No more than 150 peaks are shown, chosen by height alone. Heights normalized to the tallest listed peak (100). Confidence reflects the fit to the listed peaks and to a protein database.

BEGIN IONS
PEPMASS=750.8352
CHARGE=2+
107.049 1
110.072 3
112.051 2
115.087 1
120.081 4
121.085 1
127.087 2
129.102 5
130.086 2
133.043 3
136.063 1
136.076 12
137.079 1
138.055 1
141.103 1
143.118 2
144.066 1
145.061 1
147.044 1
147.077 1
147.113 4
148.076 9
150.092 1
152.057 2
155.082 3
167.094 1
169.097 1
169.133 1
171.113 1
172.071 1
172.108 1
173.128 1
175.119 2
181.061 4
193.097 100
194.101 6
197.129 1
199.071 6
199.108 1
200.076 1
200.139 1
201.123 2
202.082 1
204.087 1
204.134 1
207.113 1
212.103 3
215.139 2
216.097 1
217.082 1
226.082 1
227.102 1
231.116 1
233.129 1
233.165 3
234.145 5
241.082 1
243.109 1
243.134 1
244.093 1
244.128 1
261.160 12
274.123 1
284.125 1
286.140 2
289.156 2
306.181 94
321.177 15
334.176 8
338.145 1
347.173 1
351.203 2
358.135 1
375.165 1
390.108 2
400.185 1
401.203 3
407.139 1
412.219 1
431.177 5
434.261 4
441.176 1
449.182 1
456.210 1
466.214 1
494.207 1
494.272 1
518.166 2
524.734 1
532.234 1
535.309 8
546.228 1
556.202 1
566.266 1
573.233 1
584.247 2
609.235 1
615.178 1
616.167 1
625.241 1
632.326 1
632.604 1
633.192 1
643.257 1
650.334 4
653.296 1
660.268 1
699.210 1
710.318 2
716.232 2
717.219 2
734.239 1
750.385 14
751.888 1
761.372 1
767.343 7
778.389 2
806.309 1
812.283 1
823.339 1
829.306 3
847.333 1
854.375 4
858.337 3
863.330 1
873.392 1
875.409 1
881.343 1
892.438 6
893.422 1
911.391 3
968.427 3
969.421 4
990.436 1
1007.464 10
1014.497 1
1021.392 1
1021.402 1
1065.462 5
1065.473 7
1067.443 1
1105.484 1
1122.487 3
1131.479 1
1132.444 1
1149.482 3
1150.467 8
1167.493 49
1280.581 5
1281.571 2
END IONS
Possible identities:
- (cam)-YIC(cam)DNQDTISSK (fair, 75%)
Precursor neutral mass: 1499.656 Da
Peak identities: 193.097 a1, 306.181 a2, 1167.493 y10, 321.177 y3, 136.076 Y immonium, 1007.464 y9, 334.176 b2, 535.309 y5, 1150.467 y10-NH3, 892.438 y8, 199.071 DT-H2O internal, 194.101 a1 13C, 234.145 y2, 129.102 y1-H2O, 1280.581 y11, 147.113 y1, 650.334 y6, 434.261 y4, 133.043 C(cam) immonium, 1149.482 y10-H2O, 390.108 C(cam)DN internal, 215.139 TI internal, 778.389 y7, 584.247 y10++, 201.123 IS internal, 130.086 y1-NH3, 518.166 C(cam)DNQ internal, 197.129 TI-H2O internal, 494.207 b3, 274.123 IC(cam) internal, 243.109 NQ internal, 875.409 y8-NH3, 173.128 IS-CO internal, 200.076 DT-H2O internal 13C, 244.093 QD internal, 137.079 Y immonium 13C, 761.372 y7-NH3, 358.135 DNQ internal, 990.436 y9-NH3, 217.082 DT internal, 216.097 QD-CO internal, 609.235 b4, 466.214 a3, 632.326 y6-H2O

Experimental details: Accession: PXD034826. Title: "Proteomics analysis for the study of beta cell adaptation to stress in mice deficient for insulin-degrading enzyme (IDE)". Source organism: Mus musculus. Islets (~100 per mouse) lysed in RIPA, ethanol-precipitated, reduced/alkylated (TCEP/CAA), trypsin digested; nanoLC on 50 cm C18 column, 180 min gradient, Q Exactive Plus, top-10 data-dependent HCD, triplicate injections. Enzyme: trypsin. The peak lists were processed by MaxQuant, which moves fragments of known charge to their 1+ m/z.